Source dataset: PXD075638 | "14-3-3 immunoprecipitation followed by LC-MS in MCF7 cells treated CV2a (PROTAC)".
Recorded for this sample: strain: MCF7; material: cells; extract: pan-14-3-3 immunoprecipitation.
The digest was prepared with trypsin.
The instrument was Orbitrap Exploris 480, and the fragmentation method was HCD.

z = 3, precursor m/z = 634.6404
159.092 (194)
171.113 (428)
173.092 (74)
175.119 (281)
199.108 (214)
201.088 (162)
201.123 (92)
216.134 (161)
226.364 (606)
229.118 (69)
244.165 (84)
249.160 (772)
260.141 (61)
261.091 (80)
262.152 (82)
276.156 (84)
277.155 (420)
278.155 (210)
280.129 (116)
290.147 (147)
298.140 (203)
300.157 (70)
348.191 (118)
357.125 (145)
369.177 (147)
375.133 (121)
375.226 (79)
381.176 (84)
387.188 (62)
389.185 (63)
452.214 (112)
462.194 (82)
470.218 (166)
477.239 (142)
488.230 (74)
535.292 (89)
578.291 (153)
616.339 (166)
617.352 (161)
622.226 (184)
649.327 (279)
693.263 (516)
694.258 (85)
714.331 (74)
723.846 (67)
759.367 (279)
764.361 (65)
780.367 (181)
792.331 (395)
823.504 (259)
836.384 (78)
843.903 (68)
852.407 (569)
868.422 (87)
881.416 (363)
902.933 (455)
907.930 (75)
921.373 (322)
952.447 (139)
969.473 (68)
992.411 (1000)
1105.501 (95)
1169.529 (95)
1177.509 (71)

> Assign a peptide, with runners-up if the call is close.
PTWALRPEDGEDKEMK - almost certain

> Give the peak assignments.
y2 278.155, y4 535.292, y7 836.384, y10 1177.509, y12^2 723.846, y13^2 759.367, y14^2 852.407, y15^2 902.933, b2 199.108, y2-18 260.141, y3-18 389.185, y6-18^2 381.176, y14-17^2 843.903, a2 171.113, imm(W) 159.092

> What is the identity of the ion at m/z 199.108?
The signal at m/z 199.108 is annotated b2: the first 2 residues (PT), charge 1+.